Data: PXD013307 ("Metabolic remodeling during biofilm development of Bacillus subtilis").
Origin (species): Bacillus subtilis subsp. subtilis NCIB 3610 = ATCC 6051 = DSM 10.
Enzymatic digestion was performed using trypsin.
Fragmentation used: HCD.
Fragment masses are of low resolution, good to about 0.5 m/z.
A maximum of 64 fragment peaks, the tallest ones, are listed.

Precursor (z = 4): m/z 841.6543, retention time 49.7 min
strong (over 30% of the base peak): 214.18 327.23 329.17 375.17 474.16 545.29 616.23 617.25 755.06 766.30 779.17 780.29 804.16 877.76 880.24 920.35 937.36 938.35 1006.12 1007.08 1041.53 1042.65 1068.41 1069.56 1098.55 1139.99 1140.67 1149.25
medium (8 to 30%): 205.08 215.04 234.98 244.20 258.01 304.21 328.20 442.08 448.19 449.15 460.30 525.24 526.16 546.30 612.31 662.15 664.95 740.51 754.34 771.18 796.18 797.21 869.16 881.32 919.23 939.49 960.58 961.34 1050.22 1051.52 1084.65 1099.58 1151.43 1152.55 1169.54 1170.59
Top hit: VNLIGEHTDYNGGHVFPC[Carbamidomethyl]ALTMGTYAAVAER (99%)
PTMs: carbamidomethylation on C18
Elemental formula: C147H223N41O46S2
Theoretical neutral mass: 3362.5812 Da
Precursor error: +2.0 ppm
Protein match: Galactokinase (galK, P39574)
Residues: 28-58
Stretches of unproven order: V1-N2, I4-H14, P17-C18, E30-R31
Annotation: 304.21 y2; 375.17 y3; 474.16 y4; 545.29 y5; 616.23 y6; 779.17 y7; 880.24 y8; 937.36 y9; 1068.41 y10; 1169.54 y11; 214.18 b2; 327.23 b3; 754.34 b14++; 804.16 b15++; 877.76 b16++; 1006.12 b18++; 1041.53 b19++; 766.30 b21+++; 1151.43 y11-H2O; 961.34 b9-H2O; 546.30 y5 M+1; 617.25 y6 M+1; 780.29 y7 M+1; 881.32 y8 M+1; 938.35 y9 M+1; 1170.59 y11 M+1